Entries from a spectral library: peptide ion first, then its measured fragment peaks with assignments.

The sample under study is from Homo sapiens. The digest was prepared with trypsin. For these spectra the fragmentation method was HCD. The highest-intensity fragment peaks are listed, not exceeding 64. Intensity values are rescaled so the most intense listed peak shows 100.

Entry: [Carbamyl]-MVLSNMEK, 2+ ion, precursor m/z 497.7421
```text
175.0548[100] = b1,
721.3592[87] = y6,
608.2747[63] = y5,
104.0539[54] = imm. M,
147.0596[45] = a1,
136.0767[40],
820.4289[39] = y7,
203.1227[33],
274.1236[25] = b2,
129.1033[16] = y1-H2O,
110.0724[15],
120.0819[14],
381.2023[14],
407.1990[12] = y3,
521.2425[12] = y4,
157.1345[11],
276.1570[11] = y2,
185.1289[11],
158.1012[10],
231.1178[9],
133.1284[9],
315.1700[8] = internal LSN,
202.0839[8] = internal SN,
159.0926[8],
258.1469[8] = y2-H2O,
147.1137[8] = y1,
229.1018[8],
703.3495[7] = y6-H2O,
130.0661[7],
185.1658[6] = internal VL-CO,
137.1175[6],
626.8046[6],
462.1677[6] = internal SNME,
183.1507[5],
219.6390[5],
610.2725[5],
474.2346[5],
591.2846[5],
201.1243[5] = internal LS,
333.1242[4] = internal SNM,
131.1190[4],
130.0872[4] = y1-NH3,
555.7668[4],
724.3747[4],
575.2518[4],
101.0719[4],
187.1451[3],
704.3407[3],
446.2098[3] = internal LSNM,
438.2709[3],
321.1326[3],
261.0921[3] = internal ME,
545.2725[3],
370.2114[3],
177.0507[3],
246.0929[3] = internal NM,
199.1821[3],
211.1457[3],
213.1617[3] = internal VL,
155.1284[3],
806.4578[3],
181.1402[3],
681.3586[3],
207.1144[3]
```
Confidence: very strong

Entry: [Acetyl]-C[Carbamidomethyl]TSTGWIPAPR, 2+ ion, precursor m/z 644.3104
```text
440.2609[100] = y4,
984.5259[64] = y9,
941.5289[64],
796.4446[43] = y7,
897.4938[32] = y8,
175.0535[31] = a1,
553.3445[28] = y5,
213.0867[17],
1085.5757[16] = y10,
739.4310[15] = y6,
276.1011[15] = a2,
549.1982[14] = b5,
373.1195[13] = b3-H2O,
136.0760[12],
195.0763[12],
286.0852[11] = b2-H2O,
175.1185[10] = y1,
531.1885[10] = b5-H2O,
272.1723[10] = y2,
474.1639[10] = b4-H2O,
304.0961[9] = b2,
147.1120[9],
129.1015[9],
707.2941[9],
471.2700[9],
185.0909[8],
535.0587[8],
120.0801[7],
423.2369[7] = y4-NH3,
391.1276[7] = b3,
255.1441[7] = y2-NH3,
512.7917[7],
355.1066[7],
330.1472[6],
948.5154[6],
159.0916[6] = imm. W,
735.2950[6],
201.1228[6],
722.4309[5],
116.0699[5],
612.8455[5],
556.3057[5],
343.2055[5] = y3,
844.4877[5],
258.0898[5],
656.3146[5],
1095.5757[4],
535.7697[4],
260.1953[4],
157.1335[4],
242.1509[4],
130.0858[4],
158.0266[4],
226.1174[4],
101.0704[3],
204.1336[3],
694.6306[3],
1111.6375[3],
866.9443[3],
143.0806[3],
791.5446[3],
235.0747[3],
463.1459[3],
1019.4963[3]
```
Confidence: very strong

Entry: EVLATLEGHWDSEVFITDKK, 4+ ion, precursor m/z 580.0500
```text
201.1238[100] = a2,
120.0812[92] = imm. F,
751.4358[86] = y6,
491.2835[74] = y4,
183.1132[69],
604.3677[67] = y5,
275.2083[65] = y2,
324.1921[52] = b3-H2O,
129.1026[52] = y1-H2O,
187.1447[42] = internal TL-CO,
845.9095[30] = y14^2+,
229.1190[28] = b2,
952.9692[27] = y16^2+,
902.4401[25],
110.0718[24] = imm. H,
262.1506[23],
703.3395[23],
211.1080[22] = b2-H2O,
143.1183[22],
1055.4469[22],
157.1339[21] = internal LA-CO,
850.5055[21] = y7,
376.2223[18] = y6^2+,
1126.4991[17],
784.9059[17],
233.1659[17],
836.9056[16] = y14-H2O^2+,
781.3922[16] = y13^2+,
215.1395[16] = internal TL,
635.6520[15] = y16^3+,
185.1288[15] = internal LA,
390.2359[15] = y3,
1154.5116[14],
752.8760[14] = y12^2+,
147.1130[14] = y1,
395.2305[13] = b4-H2O,
988.4871[13] = y17^2+,
917.5020[13],
1367.6814[13] = y11,
173.0925[13] = internal AT,
1181.6041[13] = y10,
659.6665[12],
296.1976[12],
268.1659[12],
830.4489[12],
711.3730[12],
654.3508[12],
345.1795[11] = internal TDK,
1066.5685[11] = y9,
226.1197[11],
130.0865[10] = y1-NH3,
1037.4382[10],
357.0707[10],
356.0729[7],
244.1293[7] = internal DK,
1127.4841[7],
653.3299[6],
145.0975[6] = internal AT-CO,
156.1021[6],
257.1980[6] = y2-H2O,
159.0924[6] = imm. W,
372.2202[6] = y3-H2O,
940.3784[6],
425.7552[6] = y7^2+
```
Confidence: very strong

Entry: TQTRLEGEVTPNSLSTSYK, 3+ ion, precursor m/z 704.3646
```text
996.5052[100] = y9,
915.4584[74] = b8,
498.7569[55] = y9^2+,
665.7606[41],
922.4467[39],
1115.5758[38] = b10,
1014.5271[35] = b9,
665.9588[30],
1081.6324[30],
706.4595[30],
1097.5582[29] = y10,
785.4095[28] = y7,
824.3860[28],
377.1589[26],
899.4514[25] = y8,
615.3008[24],
541.3231[24],
665.5611[23],
666.1574[20],
558.2922[20] = b10^2+,
585.2914[20] = y5,
169.1345[20],
458.2322[19] = b8^2+,
805.3619[17],
476.2276[16],
212.1042[16] = b2-H2O,
549.2816[15] = y10^2+,
249.0993[15],
698.3679[14],
604.2852[14],
230.1151[13] = b2,
1071.5566[12],
1032.4918[12],
855.5420[12],
306.1215[11],
669.9474[11],
136.0767[11] = imm. Y,
129.1031[11] = y1-H2O,
936.4620[11],
729.3932[10] = b6,
819.4471[10],
490.2491[10],
918.4500[10],
448.2341[10],
755.4196[10],
669.7464[10],
810.9397[10],
1087.5872[10] = a10,
201.1245[10] = internal VT,
887.4561[9],
986.5369[9] = a9,
874.4246[9],
911.9341[8],
742.4510[8],
197.1294[8],
147.1136[8] = y1,
979.4898[8],
349.1628[7],
119.0824[7],
1196.6538[7],
933.0065[7],
858.4011[7],
686.3502[7],
498.2604[7] = y4
```
Confidence: very strong

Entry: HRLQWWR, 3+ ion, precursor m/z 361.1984
```text
110.0720[100] = imm. H,
159.0921[97] = imm. W,
175.1195[81] = y1,
547.2794[66] = y3,
472.7654[56] = y6^2+,
130.0657[49],
294.1678[43] = b2,
277.1414[39] = b2-NH3,
147.5878[38] = b2^2+,
344.1722[37] = y2-NH3,
658.3132[35] = y4-NH3,
535.3126[31] = b4,
254.1623[31],
133.5904[29],
355.5235[27] = prec-NH3^3+,
788.4246[25] = y5,
407.2518[22] = b3,
160.6083[20],
212.6431[19],
158.0933[18] = y1-NH3,
330.1762[17],
132.0813[17],
112.0875[17] = imm. R-NH3,
464.2520[16] = y6-NH3^2+,
343.0178[15],
190.1324[15],
170.0607[14],
675.3382[14] = y4,
268.1587[14] = b4^2+,
327.1454[13],
518.2859[12] = b4-NH3,
235.1196[11],
234.1356[11],
140.0822[11],
693.3937[11],
372.2159[10],
390.2271[10] = b3-NH3,
225.1718[8],
424.2789[8],
180.0885[8],
157.1087[8] = y1-H2O,
270.1239[8],
530.2555[8] = y3-NH3,
338.6895[7],
676.3597[7],
299.1513[7],
229.1090[7],
398.2503[7] = internal RLQ,
252.1462[7],
507.3177[7] = a4,
116.0710[7],
347.2005[6],
214.0983[6],
188.0710[4],
242.1497[4] = internal LQ,
187.0881[4],
115.0869[4],
338.8060[4],
389.2413[4] = b3-H2O,
259.1313[4],
326.1622[3],
753.3843[3],
253.1675[3],
556.3384[3]
```
Confidence: very strong